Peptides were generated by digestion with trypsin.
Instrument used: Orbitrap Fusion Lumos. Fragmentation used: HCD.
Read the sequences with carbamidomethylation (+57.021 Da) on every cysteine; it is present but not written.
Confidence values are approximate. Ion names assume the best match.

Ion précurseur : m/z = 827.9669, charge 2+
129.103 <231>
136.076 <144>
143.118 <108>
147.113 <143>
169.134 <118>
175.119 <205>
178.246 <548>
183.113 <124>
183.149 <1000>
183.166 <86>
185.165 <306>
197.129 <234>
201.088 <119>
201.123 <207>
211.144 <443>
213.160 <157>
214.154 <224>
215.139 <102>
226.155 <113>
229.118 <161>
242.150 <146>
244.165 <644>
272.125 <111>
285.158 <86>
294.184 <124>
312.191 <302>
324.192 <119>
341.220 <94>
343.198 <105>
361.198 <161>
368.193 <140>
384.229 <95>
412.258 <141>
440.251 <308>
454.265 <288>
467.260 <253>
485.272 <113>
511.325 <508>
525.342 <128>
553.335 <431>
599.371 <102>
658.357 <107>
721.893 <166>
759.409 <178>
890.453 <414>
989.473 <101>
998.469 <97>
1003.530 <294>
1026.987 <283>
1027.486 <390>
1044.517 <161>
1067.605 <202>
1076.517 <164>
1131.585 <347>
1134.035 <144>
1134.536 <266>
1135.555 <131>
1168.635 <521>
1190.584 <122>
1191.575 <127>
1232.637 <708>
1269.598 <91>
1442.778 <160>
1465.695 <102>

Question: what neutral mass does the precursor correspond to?
By the relation M = (m/z − 1.00728) × 2, M is 1653.919 Da.

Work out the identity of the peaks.
129.103 → y1-H2O
147.113 → y1
185.165 → a2
213.160 → b2
226.155 → y2-H2O
242.150 → internal-GAI
244.165 → y2
294.184 → internal-PIT-H2O
312.191 → internal-PIT
343.198 → internal-ITGA
440.251 → internal-PITGA
511.325 → y5
553.335 → internal-PITGAI
658.357 → y6
721.893 → y14^2
759.409 → y7
890.453 → y8
1003.530 → y9
1131.585 → y11
1168.635 → y12-CH4SO
1232.637 → y12
1442.778 → y14

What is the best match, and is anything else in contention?
IVPITGAIMTM(+15.99)PGLPK (99%)

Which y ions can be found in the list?
y1, y2, y5, y6, y7, y8, y9, y11, y12 and y14.

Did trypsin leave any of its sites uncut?
Missed sites: 0.

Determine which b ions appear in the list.
b2.

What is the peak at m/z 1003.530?
The signal at m/z 1003.530 is annotated y9: the last 9 residues (IMTMPGLPK), charge 1+.